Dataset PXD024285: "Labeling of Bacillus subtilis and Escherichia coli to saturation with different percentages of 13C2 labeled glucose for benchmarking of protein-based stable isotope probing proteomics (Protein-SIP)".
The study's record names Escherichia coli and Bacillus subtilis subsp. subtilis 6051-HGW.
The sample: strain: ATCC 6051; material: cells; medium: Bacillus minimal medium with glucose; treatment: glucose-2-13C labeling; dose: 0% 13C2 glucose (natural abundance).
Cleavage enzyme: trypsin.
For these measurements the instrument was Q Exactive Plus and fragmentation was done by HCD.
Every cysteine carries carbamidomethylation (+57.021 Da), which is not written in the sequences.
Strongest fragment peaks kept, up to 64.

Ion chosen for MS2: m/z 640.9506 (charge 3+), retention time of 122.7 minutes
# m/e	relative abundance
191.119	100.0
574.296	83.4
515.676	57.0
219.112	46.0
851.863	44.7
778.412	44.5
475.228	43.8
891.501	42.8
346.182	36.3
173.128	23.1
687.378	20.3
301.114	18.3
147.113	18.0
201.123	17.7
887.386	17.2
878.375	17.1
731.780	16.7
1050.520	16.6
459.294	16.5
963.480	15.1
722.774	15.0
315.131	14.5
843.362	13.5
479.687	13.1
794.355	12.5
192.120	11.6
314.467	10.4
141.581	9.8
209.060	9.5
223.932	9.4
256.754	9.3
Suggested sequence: FADNAADTADIGFDAQLK + a potassium ion in place of a proton (+37.956 Da) (site open)
Est. probability: 40%
Alternatives: something else 60%
Labelled peaks: y1 = 147.11 | y4 = 459.29 | y7 = 778.41 | y8 = 891.50 | y15(2+) = 794.36 | y16(2+) = 851.86 | y17(2+) = 887.39 | b2 = 219.11 | y16-17(2+) = 843.36 | y17-18(2+) = 878.38 | a2 = 191.12 | internal ADN = 301.11 | internal DAQ = 315.13 | a2 M+1 = 192.12